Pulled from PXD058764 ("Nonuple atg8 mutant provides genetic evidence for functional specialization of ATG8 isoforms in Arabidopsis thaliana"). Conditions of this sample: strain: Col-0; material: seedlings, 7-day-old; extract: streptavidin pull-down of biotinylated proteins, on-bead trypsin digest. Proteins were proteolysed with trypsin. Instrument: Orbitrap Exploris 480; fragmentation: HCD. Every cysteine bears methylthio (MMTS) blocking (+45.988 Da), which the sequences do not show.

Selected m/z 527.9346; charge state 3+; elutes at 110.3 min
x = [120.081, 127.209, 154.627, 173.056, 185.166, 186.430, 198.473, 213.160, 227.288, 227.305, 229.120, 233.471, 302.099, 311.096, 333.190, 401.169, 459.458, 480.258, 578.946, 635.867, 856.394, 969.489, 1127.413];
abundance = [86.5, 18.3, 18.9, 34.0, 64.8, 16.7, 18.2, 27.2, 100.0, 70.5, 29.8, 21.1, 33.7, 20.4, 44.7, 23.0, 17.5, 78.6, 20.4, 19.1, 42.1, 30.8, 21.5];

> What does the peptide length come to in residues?
Number of residues: 14.

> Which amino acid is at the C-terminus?
That is arginine (R).

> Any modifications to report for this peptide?
Modifications to report: none.

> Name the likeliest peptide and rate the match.
GDEVIVIDNFFTGR (prob. 0.99)

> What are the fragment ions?
y3: 333.190
y4: 480.258
y7: 856.394
y8: 969.489
b2: 173.056
b3: 302.099
b4: 401.169
int. VI-28: 185.166
int. VI: 213.160
int. EV: 229.120
imm. F: 120.081

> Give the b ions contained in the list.
b2, b3 and b4.

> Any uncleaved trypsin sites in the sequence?
Count: 0.